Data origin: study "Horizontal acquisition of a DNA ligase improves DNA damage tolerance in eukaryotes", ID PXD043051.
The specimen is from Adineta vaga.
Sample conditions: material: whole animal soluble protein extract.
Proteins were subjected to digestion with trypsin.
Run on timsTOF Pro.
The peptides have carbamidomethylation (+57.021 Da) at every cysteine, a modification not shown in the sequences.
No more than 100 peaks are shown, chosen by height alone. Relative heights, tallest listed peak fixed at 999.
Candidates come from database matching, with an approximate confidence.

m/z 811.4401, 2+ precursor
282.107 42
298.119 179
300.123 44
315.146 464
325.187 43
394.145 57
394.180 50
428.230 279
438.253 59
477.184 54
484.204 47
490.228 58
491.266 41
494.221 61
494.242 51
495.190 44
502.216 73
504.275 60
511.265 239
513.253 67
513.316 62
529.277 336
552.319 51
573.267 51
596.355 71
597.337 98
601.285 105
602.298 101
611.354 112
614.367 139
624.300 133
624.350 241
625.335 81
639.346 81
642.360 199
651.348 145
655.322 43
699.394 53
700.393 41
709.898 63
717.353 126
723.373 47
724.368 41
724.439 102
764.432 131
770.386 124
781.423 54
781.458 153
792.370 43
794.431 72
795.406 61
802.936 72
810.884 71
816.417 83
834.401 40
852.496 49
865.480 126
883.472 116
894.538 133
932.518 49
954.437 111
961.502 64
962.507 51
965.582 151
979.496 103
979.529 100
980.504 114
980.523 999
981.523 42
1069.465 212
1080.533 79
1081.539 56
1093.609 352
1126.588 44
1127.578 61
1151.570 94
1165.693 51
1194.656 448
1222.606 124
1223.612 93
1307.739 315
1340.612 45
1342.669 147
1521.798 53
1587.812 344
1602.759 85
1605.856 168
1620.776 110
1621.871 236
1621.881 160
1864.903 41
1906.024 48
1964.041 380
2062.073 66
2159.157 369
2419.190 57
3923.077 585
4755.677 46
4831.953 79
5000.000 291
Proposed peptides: {"WQLTLPIMSTLYR": "99%"}
Precursor mass error: -2.5 ppm
Observed mass: 1620.866 Da
Residues whose order the peaks leave open: W1-Q2, T10-R13
Matched peaks:
298.119,b2-NH3+
315.146,b2+
428.230,b3+
511.265,b4-H2O+
529.277,b4+
552.319,y4+
614.367,a5+
624.350,b5-H2O+
625.335,b5-NH3+
639.346,y5+
642.360,b5+
770.386,y6+
802.936,prec-NH3++
852.496,b7+
883.472,y7+
980.523,y8+
981.523,y8+ iso1
1093.609,y9+
1194.656,y10+
1307.739,y11+
1621.881,prec+
Apparently also in the isolation window: MFDTFNTLFDTLR (2+), giving b3+ 394.145, b4+ 495.190, y4+ 504.275, y5+ 651.348, y6+ 764.432, y7+ 865.480, y9+ 1126.588, y11+ 1342.669